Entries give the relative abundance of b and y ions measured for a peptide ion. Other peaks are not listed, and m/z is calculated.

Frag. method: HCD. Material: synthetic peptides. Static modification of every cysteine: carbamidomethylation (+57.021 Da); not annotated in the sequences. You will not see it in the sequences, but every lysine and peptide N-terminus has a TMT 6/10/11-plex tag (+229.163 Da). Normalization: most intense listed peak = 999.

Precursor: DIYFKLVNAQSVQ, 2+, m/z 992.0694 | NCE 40
345.197 [999] = b1+
726.437 [729] = b8++
619.881 [679] = b6++
458.281 [649] = b2+
621.345 [490] = b3+
669.415 [420] = b7++
1125.671 [370] = b5+
768.413 [360] = b4+
761.955 [320] = b9++
147.076 [310] = y1+
825.985 [210] = b10++
1238.755 [180] = b6+
869.501 [150] = b11++
1337.823 [110] = b7+

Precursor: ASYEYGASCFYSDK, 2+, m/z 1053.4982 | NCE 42
376.276 [999] = y1+
388.239 [809] = b2+
680.345 [759] = b4+
301.207 [669] = b1+
551.303 [460] = b3+
900.430 [330] = b6+
578.335 [250] = y3+
843.409 [230] = b5+
491.303 [170] = y2+
741.398 [130] = y4+
971.467 [130] = b7+
1058.499 [60] = b8+
888.466 [50] = y5+
1048.497 [40] = y6+
1135.529 [40] = y7+
1206.566 [30] = y8+
1218.530 [30] = b9+

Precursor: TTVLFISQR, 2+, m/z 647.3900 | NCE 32
791.486 [999] = b5+
175.119 [799] = y1+
963.562 [609] = y8+
644.418 [599] = b4+
1119.661 [569] = b8+
904.570 [539] = b6+
531.334 [350] = b3+
763.446 [260] = y6+
862.515 [230] = y7+
991.603 [230] = b7+
331.218 [210] = b1+
650.362 [200] = y5+
432.266 [170] = b2+
390.210 [90] = y3+

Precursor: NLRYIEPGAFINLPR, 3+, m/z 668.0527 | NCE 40
984.562 [999] = y9+
759.451 [659] = y6+
695.888 [629] = b10++
622.353 [609] = b9++
887.510 [380] = y8+
509.798 [360] = b6++
307.203 [340] = b3++
272.172 [270] = y2+
809.451 [270] = b12++
586.835 [260] = b8++
175.119 [210] = y1+
499.299 [210] = y4+
612.383 [190] = y5+
344.213 [170] = b1+
1113.605 [160] = y10+
457.297 [150] = b2+
1018.588 [150] = b6+
1390.768 [150] = b10+
830.488 [140] = y7+
1243.700 [130] = b9+
752.430 [120] = b11++
1226.689 [110] = y11+
388.734 [100] = b4++
385.256 [90] = y3+
445.276 [90] = b5++
613.398 [90] = b3+
1389.753 [90] = y12+
380.229 [60] = y6++
695.380 [60] = y12++
558.324 [50] = b7++
889.546 [50] = b5+
914.520 [50] = b14++
1172.662 [50] = b8+
492.785 [40] = y9++
776.462 [30] = b4+
773.430 [20] = y13++
829.972 [20] = y14++
1545.854 [20] = y13+
613.848 [10] = y11++
1617.895 [10] = b12+

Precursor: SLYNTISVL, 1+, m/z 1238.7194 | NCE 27
921.524 [999] = b6+
1107.625 [619] = b8+
1008.556 [609] = b7+
808.440 [589] = b5+
707.393 [270] = b4+
593.350 [260] = b3+
430.286 [170] = b2+
317.202 [70] = b1+
922.524 [10] = y8+